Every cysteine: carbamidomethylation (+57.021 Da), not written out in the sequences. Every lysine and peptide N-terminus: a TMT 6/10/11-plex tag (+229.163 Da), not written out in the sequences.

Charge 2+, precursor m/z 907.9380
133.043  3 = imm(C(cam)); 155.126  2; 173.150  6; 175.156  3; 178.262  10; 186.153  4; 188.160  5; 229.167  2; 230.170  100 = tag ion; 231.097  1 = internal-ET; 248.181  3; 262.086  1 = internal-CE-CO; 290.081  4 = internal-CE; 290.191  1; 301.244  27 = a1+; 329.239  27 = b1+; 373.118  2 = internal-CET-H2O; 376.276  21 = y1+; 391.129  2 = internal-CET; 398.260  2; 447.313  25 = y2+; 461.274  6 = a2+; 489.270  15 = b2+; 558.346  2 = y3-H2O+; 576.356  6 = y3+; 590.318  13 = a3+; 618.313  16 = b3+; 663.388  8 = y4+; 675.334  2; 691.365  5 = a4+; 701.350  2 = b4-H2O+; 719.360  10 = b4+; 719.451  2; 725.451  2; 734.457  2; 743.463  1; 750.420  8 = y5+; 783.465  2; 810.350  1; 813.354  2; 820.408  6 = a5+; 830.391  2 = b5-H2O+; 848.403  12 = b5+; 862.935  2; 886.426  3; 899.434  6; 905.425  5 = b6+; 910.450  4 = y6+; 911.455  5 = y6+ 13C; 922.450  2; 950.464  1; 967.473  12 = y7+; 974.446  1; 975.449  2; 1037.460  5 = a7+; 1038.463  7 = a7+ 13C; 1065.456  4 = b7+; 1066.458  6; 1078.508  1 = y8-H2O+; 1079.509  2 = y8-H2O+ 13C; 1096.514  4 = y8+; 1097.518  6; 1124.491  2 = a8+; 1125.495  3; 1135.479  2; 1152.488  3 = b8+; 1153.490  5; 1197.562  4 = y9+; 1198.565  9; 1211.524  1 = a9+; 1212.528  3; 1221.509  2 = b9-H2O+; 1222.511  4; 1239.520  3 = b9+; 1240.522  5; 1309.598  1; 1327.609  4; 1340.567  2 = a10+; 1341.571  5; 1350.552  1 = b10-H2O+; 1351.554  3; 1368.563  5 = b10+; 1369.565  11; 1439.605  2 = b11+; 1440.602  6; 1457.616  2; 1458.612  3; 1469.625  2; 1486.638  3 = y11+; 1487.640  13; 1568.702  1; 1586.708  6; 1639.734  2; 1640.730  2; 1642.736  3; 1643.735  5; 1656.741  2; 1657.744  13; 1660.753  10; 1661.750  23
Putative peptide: VCETEGCSSEAK
Reliability: very high, 99%
Alternatives: none in contention
Mods: only the fixed ones | Calculated monoisotopic mass: 1813.8592 Da | Error: +1.2 ppm | Bond coverage: 11 of 11 | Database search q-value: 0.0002 | Protein match: Methionine aminopeptidase (Metap1, A0A8C2LI40) | Protein positions: 8-19 | Residues whose order the peaks leave open: none

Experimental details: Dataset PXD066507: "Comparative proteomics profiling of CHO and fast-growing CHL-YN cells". The sample derives from Cricetulus griseus. Experimental condition: tmt channels: CHO-K1-IgG cells, CHL-YN-IgG cells, lung tissue (triplicates); fraction: 12. Proteins were subjected to digestion with trypsin. These are HCD spectra acquired on Orbitrap Fusion Lumos.